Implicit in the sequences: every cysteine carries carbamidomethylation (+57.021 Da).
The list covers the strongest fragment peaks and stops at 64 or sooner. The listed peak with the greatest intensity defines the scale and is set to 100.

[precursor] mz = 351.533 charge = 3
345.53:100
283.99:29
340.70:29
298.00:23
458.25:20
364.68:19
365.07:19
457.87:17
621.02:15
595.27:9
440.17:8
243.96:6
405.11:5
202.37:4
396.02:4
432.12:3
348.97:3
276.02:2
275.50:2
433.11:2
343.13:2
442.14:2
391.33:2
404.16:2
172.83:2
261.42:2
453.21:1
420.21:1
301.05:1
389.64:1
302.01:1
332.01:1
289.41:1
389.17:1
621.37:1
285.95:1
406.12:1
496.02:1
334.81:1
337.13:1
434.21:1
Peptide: FKGVYLTPK (0.99)
Elemental formula: C52H81N11O12; Protein's organism: Desulfobacula toluolica
What each peak is:
243.96 → y2
458.25 → y4
621.02 → y5
276.02 → b2
432.12 → b4
595.27 → b5
298.00 → b5^2
405.11 → b7^2
440.17 → y4-H2O
345.53 → p-H2O^3

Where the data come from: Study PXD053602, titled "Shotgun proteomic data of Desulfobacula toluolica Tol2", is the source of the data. The analysed material came from Desulfobacula toluolica Tol2. The study compares proteomes of the sulfate-reducing bacterium Desulfobacula toluolica Tol2 grown on different organic substrates, as part of a comparative proteogenomic analysis of six Desulfobacteraceae members. Soluble proteins were analysed by gel-free shotgun proteomics for each substrate condition. The sample: strain: Tol2; material: cells. The digest was prepared with trypsin. Note that the instrument was Bruker Daltonics amaZon series. Expect fragment mass errors of up to 0.5 m/z.